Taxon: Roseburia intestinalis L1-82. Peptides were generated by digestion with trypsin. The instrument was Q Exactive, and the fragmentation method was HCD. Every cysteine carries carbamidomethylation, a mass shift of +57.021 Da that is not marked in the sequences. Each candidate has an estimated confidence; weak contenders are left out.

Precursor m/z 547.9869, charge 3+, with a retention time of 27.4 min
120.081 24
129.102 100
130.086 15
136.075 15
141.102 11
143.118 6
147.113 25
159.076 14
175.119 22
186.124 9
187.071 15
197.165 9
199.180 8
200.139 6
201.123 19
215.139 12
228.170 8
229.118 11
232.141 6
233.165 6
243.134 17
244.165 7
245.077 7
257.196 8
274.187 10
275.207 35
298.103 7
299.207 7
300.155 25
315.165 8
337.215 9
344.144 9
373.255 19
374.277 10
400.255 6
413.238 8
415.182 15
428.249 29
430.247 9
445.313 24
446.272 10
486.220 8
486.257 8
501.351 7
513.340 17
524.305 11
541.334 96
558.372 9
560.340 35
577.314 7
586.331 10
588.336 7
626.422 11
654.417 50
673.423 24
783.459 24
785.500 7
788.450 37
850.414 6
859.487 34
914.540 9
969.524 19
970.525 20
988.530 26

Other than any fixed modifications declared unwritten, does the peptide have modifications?
Negative.

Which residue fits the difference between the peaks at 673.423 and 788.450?
A gap of 115.027 fits aspartate (D), residue mass 115.027.

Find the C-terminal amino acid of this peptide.
Residue: lysine (K).

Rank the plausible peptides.
KGELLIEADLDAVKK (prob. 99%)

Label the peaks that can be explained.
- y1, 147.113
- y2, 275.207
- y3, 374.277
- y4, 445.313
- y5, 560.340
- y6, 673.423
- y6++, 337.215
- y7, 788.450
- y8, 859.487
- y8++, 430.247
- y9, 988.530
- b2, 186.124
- b3, 315.165
- b4, 428.249
- b5, 541.334
- b6, 654.417
- b7, 783.459
- b9, 969.524
- y1-H2O, 129.102
- y1-NH3, 130.086
- y2-H2O, 257.196
- y9-H2O, 970.525
- y9-NH3++, 486.257
- b5-NH3, 524.305
- a4, 400.255
- a5, 513.340
- a6, 626.422
- int(GE-CO), 159.076
- int(GE), 187.071
- int(DL-CO), 201.123
- int(EL-CO), 215.139
- int(VK), 228.170
- int(DL), 229.118
- int(EL), 243.134
- int(AVK), 299.207
- int(GEL), 300.155
- int(DLD), 344.144
- int(GELL), 413.238
- int(ADLD), 415.182